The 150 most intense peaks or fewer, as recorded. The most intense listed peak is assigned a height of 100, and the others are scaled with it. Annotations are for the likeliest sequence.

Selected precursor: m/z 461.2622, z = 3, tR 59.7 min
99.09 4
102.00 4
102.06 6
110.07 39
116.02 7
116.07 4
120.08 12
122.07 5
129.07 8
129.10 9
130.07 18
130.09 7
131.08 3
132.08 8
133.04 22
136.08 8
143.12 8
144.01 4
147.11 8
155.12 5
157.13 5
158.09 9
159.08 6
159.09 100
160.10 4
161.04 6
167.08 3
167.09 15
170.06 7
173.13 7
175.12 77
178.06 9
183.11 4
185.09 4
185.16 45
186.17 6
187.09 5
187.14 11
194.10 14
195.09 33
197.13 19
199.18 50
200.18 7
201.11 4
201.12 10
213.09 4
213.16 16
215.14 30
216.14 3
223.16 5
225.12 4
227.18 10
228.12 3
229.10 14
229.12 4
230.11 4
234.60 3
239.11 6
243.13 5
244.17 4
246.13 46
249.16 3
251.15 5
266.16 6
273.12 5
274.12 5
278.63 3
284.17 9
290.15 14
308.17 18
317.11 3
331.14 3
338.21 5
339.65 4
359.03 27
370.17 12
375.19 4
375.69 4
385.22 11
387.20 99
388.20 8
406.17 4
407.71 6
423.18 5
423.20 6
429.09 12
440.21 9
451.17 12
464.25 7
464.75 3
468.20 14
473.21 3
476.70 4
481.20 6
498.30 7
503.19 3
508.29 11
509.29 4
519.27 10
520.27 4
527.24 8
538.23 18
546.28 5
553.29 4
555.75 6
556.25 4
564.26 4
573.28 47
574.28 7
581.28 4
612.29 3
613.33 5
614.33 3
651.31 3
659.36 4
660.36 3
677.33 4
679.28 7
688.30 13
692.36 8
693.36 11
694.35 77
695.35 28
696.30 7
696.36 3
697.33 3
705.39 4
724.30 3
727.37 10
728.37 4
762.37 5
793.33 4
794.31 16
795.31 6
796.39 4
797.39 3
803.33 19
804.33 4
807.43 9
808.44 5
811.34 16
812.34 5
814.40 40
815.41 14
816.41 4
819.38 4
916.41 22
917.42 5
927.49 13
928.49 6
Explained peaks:
  147.11 y1
  284.17 y2
  385.22 y3
  498.30 y4
  613.33 y5
  727.37 y6
  814.40 y7
  407.71 y7²⁺
  927.49 y8
  464.25 y8²⁺
  243.13 b2
  129.10 y1-H2O
  130.09 y1-NH3
  266.16 y2-H2O
  796.39 y7-H2O
  797.39 y7-NH3
  225.12 b2-H2O
  338.21 b3-H2O
  102.06 a1
  215.14 a2
  110.07 H immonium
  216.14 a2 M+1
  464.75 y8²⁺ M+1
  614.33 y5 M+1
  728.37 y6 M+1
  815.41 y7 M+1
  816.41 y7 M+2
  928.49 y8 M+1
Peptide candidates:
1. EIIVISNDITHK	good, 90%
Formula: C61H104N16O20 | Precursor error: +2.5 ppm | Cleavages seen: 9 of 11 | Protein match: acetyl-CoA carboxylase (acaca, A0A8C4HG19) | Taxon: Dicentrarchus labrax | Precursor neutral mass: 1380.765 Da | Residues whose order the peaks leave open: E1-I2, I3-V4
Probable second peptide in the scan: C[+57.0215]LGHLDDWPDR, 3+, precursor 461.88. Ions: y1 175.12, y2 290.15, b3 331.14, y3 387.20, b4 468.20, y4 573.28, b5 581.28, y5 688.30, y6 803.33, b7 811.34, y7 916.41

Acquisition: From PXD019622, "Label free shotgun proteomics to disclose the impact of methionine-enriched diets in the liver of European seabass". Origin (species): Dicentrarchus labrax. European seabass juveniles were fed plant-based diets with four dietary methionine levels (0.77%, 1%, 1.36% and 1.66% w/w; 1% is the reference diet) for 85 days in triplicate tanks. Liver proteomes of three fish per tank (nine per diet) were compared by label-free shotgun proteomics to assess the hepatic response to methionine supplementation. Sample conditions: material: liver; time: 85 days of feeding. Peptides were produced with trypsin as the protease. Note that the instrument was Q Exactive.